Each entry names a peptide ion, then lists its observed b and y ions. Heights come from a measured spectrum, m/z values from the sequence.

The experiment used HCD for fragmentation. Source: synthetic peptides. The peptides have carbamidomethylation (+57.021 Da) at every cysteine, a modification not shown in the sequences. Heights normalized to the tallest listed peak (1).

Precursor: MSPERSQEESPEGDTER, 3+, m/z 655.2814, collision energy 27
175.119;0.05 y1 / 219.080;0.19 b2 / 402.180;0.43 y7++ / 405.209;0.07 y3 / 445.696;0.07 y8++ /
537.730;0.05 b9++ / 577.258;0.13 y5 / 581.246;0.04 b10++ / 601.276;0.09 b5 / 706.300;0.08 y6 /
803.353;0.39 y7 / 816.367;0.03 b7 / 824.856;0.04 y14++ / 873.382;1.00 y15++ / 890.385;0.17 y8 /
916.898;0.32 y16++ / 945.409;0.04 b8 / 1019.428;0.04 y9 / 1074.452;0.05 b9 / 1161.484;0.11 b10

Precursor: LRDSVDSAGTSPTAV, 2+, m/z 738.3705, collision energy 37
118.086;0.18 y1 / 189.123;0.36 y2 / 270.192;0.07 b2 / 290.171;0.17 y3 / 385.219;0.11 b3 /
387.224;0.84 y4 / 422.712;0.06 b8++ / 451.222;0.08 b9++ / 472.251;0.08 b4 / 474.256;0.10 y5 /
501.746;0.05 b10++ / 545.262;0.01 b11++ / 571.320;0.15 b5 / 644.312;0.02 b13++ / 686.347;1.00 b6 /
773.379;0.28 b7 / 844.416;0.40 b8 / 901.437;0.47 b9 / 1002.485;0.35 b10 / 1089.517;0.80 b11 /
1287.618;0.05 b13 / 1358.655;0.02 b14

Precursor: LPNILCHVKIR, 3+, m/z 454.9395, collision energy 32
175.119;0.17 y1 / 211.144;0.06 b2 / 258.187;0.02 y4++ / 288.203;0.09 y2 / 325.187;0.23 b3 /
326.716;0.12 y5++ / 406.732;0.28 y6++ / 416.298;0.32 y3 / 424.726;0.01 b7++ / 438.271;0.05 b4 /
463.274;0.50 y7++ / 515.366;0.23 y4 / 519.816;0.53 y8++ / 538.308;0.01 b9++ / 576.837;1.00 y9++ /
625.364;0.64 y10++ / 652.425;0.27 y5 / 812.456;0.41 y6 / 848.445;0.01 b7 / 925.540;0.36 y7 /
1038.624;0.06 y8 / 1075.608;0.01 b9 / 1152.667;0.03 y9

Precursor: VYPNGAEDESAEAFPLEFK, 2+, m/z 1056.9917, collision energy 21
147.113;0.01 y1 / 263.139;0.02 b2 / 294.181;0.02 y2 / 360.192;0.01 b3 / 423.224;0.01 y3 /
474.235;0.01 b4 / 531.256;0.01 b5 / 536.308;0.01 y4 / 602.293;0.02 b6 / 633.361;0.12 y5 /
731.336;0.01 b7 / 780.429;0.03 y6 / 820.378;0.01 y15++ / 846.363;0.01 b8 / 851.466;0.02 y7 /
877.399;0.01 y16++ / 925.926;1.00 y17++ / 975.405;0.01 b9 / 980.509;0.02 y8 / 1007.457;0.04 y18++ /
1051.546;0.01 y9 / 1062.438;0.01 b10 / 1133.475;0.01 b11 / 1138.578;0.02 y10 / 1262.517;0.01 b12 /
1267.620;0.01 y11 / 1333.554;0.01 b13 / 1382.647;0.02 y12 / 1480.623;0.03 b14 / 1511.690;0.02 y13 /
1582.727;0.01 y14 / 1639.749;0.01 y15 / 1690.760;0.01 b16 / 1753.792;0.01 y16 / 1819.802;0.01 b17 /
1850.844;0.01 y17